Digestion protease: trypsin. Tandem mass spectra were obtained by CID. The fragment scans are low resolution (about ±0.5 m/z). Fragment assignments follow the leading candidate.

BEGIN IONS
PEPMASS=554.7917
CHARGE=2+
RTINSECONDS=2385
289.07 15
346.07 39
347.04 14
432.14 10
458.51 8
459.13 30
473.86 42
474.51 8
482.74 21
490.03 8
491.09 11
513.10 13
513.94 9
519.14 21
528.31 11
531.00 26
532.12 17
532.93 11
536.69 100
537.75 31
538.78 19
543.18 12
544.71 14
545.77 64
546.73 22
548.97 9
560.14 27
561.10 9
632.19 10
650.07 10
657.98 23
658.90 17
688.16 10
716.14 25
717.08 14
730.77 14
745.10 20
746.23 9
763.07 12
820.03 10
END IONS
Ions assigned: 289.07 (y2+ +NR), 346.07 (y3+ +G), 459.13 (y4+ +I), 560.14 (y5+ +T), 716.14 (y7+ +GV), 482.74 (y9++ +TF), 548.97 (b6+), 650.07 (b7+ +T), 763.07 (b8+ +I), 543.18 (y5-NH3+), 531.00 (b6-H2O+), 632.19 (b7-H2O+), 432.14 (y8++ or b5-H2O+), 545.77 (prec-H2O++), 561.10 (y5+ isotope), 717.08 (y7+ isotope)
Matches:
- GSTFGVTIGNR (very high)
PTMs: none | Calculated mass: 1107.5673 Da | Error: +1.4 ppm | Intensity explained: 42% | Precursor neutral mass: 1107.569 Da